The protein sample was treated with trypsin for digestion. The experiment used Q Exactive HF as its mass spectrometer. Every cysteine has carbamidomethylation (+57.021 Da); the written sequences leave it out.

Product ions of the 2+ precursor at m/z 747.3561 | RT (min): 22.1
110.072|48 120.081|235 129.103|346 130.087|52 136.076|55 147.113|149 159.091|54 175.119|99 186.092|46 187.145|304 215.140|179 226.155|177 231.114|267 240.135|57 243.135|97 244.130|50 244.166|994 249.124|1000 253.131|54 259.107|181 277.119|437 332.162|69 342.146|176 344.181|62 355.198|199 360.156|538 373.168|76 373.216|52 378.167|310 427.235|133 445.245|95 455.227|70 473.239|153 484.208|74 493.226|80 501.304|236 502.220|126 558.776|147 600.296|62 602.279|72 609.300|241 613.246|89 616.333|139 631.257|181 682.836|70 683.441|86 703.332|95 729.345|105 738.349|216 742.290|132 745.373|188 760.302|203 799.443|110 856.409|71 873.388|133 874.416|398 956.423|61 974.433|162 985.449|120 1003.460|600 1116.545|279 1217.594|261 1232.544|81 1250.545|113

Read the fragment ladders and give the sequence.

Precursor record: m/z 747.3561 | charge 2+ | neutral mass 1492.698 Da.

y-ion ladder, read starting at the C-terminus, from H2O plus a proton (19.018):
y1 147.113: +128.095 = K
y2 244.166: +97.053 = P
y4 501.304: +257.138 = tentatively E + K, or R + T, order unknown
y5 616.333: +115.029 = D
y6 745.373: +129.040 = E
y7 874.416: +129.043 = E
y8 1003.460: +129.044 = E
y9 1116.545: +113.085 = L/I
y10 1217.594: +101.049 = T
Intact peptide (MH+) less the final y ion: 276.11 = tentatively E + F, order unknown

b series read N-terminus first; origin at a proton (1.007):
b2 277.119: +276.112 = tentatively E + F, order unknown
b3 378.167: +101.048 = T
b? 1250.545: +872.378 = residues not identified by this step
From the last b ion to the whole peptide (MH+ - H2O): 225.15 = tentatively K + P, order unknown

What the steps support is (276.112 Da)TLEEED(257.138 Da)PK; they leave the rest open. Leu and Ile weigh the same, so both are written L.

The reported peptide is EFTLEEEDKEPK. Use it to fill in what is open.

EF weighs 276.111, for the gap of 276.112.
KE weighs 257.138, for the gap of 257.138.
Its calculated mass is 1492.693 Da, and the precursor gives 1492.698.

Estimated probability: 99%
Identified fragments: y1 = 147.11 | y2 = 244.17 | y4 = 501.30 | y5 = 616.33 | y6 = 745.37 | y7 = 874.42 | y8 = 1003.46 | y9 = 1116.55 | y9^2 = 558.78 | y10 = 1217.59 | y10^2 = 609.30 | y11^2 = 682.84 | b2 = 277.12 | b3 = 378.17 | b10 = 1250.55 | y1-18 = 129.10 | y1-17 = 130.09 | y2-18 = 226.16 | y3-18 = 355.20 | y7-18 = 856.41 | y8-18 = 985.45 | y8-18^2 = 493.23 | y10-18^2 = 600.30 | b2-18 = 259.11 | b3-18 = 360.16 | b4-18 = 473.24 | b5-18 = 602.28 | b10-18 = 1232.54 | a2 = 249.12 | parent-18^2 = 738.35 | int(TL-28) = 187.15 | int(TL) = 215.14 | int(LE) = 243.14 | int(DK) = 244.13 | int(TLE) = 344.18 | imm(F) = 120.08